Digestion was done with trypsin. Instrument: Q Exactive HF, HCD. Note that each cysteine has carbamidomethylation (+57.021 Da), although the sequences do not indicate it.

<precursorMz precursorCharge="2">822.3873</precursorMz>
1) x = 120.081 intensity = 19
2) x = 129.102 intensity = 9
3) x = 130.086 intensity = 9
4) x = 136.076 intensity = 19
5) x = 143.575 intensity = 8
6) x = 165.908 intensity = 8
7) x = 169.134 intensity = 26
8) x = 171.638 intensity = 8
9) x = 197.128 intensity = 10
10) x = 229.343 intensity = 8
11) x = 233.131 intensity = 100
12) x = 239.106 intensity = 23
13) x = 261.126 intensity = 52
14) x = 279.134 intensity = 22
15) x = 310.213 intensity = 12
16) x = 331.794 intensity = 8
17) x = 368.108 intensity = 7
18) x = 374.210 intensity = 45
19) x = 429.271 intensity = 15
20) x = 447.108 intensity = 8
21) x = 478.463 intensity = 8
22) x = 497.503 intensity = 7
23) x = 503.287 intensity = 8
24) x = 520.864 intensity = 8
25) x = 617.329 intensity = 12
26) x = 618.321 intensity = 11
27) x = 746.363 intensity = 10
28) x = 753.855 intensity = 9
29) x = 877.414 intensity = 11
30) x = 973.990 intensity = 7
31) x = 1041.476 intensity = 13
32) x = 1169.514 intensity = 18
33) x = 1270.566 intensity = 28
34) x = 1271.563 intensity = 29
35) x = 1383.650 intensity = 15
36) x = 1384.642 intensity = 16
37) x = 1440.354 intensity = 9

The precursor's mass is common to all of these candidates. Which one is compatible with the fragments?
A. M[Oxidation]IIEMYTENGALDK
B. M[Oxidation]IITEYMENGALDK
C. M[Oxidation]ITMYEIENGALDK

B - M[Oxidation]IITEYMENGALDK.

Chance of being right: 99%
Explained peaks: y5 (503.287), y6 (617.329), y7 (746.363), y8 (877.414), y10 (1169.514), y11 (1270.566), y12 (1383.650), b2 (261.126), b3 (374.210), y1-18 (129.102), y1-17 (130.086), b2-64 (197.128), b3-64 (310.213), a2 (233.131), immonium Y (136.076), y11 iso1 (1271.563), y12 iso1 (1384.642)